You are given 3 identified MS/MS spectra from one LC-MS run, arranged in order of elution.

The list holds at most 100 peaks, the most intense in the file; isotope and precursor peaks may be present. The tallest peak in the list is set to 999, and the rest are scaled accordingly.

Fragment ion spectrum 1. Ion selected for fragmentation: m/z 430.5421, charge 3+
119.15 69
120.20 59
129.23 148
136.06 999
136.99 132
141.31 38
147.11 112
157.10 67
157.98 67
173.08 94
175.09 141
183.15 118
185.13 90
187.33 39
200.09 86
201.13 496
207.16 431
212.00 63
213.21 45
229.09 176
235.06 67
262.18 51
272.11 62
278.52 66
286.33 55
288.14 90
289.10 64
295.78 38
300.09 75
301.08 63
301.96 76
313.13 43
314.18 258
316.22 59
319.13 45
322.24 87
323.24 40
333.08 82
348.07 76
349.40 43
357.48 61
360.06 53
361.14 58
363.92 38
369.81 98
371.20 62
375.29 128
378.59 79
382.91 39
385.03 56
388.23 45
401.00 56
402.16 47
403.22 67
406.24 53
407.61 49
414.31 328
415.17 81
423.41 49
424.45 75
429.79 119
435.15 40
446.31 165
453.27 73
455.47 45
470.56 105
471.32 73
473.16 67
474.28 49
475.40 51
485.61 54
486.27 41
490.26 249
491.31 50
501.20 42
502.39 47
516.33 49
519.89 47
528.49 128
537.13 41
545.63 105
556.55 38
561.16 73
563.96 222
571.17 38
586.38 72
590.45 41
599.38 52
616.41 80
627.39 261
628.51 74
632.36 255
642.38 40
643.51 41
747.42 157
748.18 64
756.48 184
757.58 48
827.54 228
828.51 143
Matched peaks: 175.09 (y1 +R); 262.18 (y2 +S); 375.29 (y3 +L); 490.26 (y4 +D); 627.39 (y5 +H); 314.18 (y5++); 756.48 (y6 +E); 827.54 (y7 +A); 414.31 (y7++); 528.49 (y9++ +DL); 563.96 (y10++ +A); 235.06 (b2 +YA); 207.16 (a2); 322.24 (a3); 136.06 (imm(Y)); 491.31 (y4 isotope); 628.51 (y5 isotope); 757.58 (y6 isotope); 828.51 (y7 isotope)
Proposed peptides:
* YADLAEHDLSR	0.99
Calculated monoisotopic mass: 1288.6048 Da
Explained intensity: 40%
Cleavages seen: 9 of 10
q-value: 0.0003
Source protein: AMP-binding protein (KEC54_01480, A0AAX3WIE2)

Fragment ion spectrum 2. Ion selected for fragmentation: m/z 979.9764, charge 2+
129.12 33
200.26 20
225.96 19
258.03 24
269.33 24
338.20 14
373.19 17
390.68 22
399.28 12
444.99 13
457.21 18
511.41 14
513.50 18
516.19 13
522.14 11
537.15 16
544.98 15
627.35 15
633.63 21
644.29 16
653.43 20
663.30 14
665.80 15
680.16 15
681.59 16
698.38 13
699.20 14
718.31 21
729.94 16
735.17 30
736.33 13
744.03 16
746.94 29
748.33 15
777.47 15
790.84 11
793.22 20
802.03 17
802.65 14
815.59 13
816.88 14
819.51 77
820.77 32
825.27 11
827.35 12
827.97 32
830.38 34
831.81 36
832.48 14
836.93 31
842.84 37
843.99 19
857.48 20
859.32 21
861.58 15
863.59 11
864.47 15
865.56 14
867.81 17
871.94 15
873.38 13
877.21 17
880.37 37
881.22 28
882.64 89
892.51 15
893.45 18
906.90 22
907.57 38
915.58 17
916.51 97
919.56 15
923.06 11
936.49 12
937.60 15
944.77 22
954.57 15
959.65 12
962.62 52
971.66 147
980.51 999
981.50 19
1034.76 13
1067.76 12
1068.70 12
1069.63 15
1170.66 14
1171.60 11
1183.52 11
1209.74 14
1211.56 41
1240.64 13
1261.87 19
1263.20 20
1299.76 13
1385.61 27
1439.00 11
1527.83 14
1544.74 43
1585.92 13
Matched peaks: 522.14 (y4); 777.47 (y6 +RV); 892.51 (y7 +D); 1211.56 (y10 +FGD); 1385.61 (y12 +SS); 836.93 (y15++ +EAS); 880.37 (y16++ +S); 200.26 (b2 +AK); 748.33 (b8); 129.12 (y1-H2O); 399.28 (b4-NH3); 644.29 (b7-NH3)
Proposed peptides:
* AKSEASSSFGDDRVFVEK	0.99
Calculated monoisotopic mass: 1957.9381 Da
Explained intensity: 9%
Cleavages seen: 7 of 17
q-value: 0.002

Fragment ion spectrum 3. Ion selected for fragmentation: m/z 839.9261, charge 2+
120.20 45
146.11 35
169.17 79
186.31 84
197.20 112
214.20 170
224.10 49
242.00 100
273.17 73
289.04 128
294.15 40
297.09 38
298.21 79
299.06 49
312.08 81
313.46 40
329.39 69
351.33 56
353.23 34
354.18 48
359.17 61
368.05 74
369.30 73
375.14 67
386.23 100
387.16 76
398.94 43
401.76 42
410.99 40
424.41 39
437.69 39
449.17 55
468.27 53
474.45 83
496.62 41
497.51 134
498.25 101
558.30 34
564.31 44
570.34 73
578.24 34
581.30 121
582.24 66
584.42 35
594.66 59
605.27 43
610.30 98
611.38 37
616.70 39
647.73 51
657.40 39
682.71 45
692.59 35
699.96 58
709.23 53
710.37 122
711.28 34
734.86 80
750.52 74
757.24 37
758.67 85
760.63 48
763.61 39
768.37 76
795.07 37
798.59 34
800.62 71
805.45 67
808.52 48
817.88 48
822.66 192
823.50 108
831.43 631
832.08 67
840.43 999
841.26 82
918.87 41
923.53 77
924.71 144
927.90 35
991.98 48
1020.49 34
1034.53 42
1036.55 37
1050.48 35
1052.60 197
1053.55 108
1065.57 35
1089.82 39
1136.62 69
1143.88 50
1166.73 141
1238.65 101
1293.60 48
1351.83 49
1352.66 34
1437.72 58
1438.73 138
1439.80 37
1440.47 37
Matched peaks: 289.04 (y2 +NR); 581.30 (y4 +YE); 709.23 (y5 +Q); 822.66 (y6 +L); 923.53 (y7 +T); 1052.60 (y8 +E); 1293.60 (y10 +QI); 1437.72 (y12 +SG); 242.00 (b2 +QL); 329.39 (b3 +S); 386.23 (b4 +G); 564.31 (y4-NH3); 805.45 (y6-NH3); 1034.53 (y8-H2O); 224.10 (b2-H2O); 312.08 (b3-NH3); 368.05 (b4-H2O); 610.30 (b6-NH3); 214.20 (a2); 611.38 (b6-NH3 isotope); 823.50 (y6 isotope); 1053.55 (y8 isotope)
Proposed peptides:
* QLSGQIETLQYENR	0.99
Calculated monoisotopic mass: 1677.8322 Da
Explained intensity: 25%
Cleavages seen: 9 of 13
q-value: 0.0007

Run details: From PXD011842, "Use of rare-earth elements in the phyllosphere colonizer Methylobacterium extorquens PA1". The sample comes from Methylorubrum extorquens PA1. Sample details: strain: PA1; material: bacterial cells. Enzymatic digestion was performed using trypsin. Instrument and fragmentation method: Orbitrap Fusion, HCD. The fragment scans are low resolution (about ±0.5 m/z).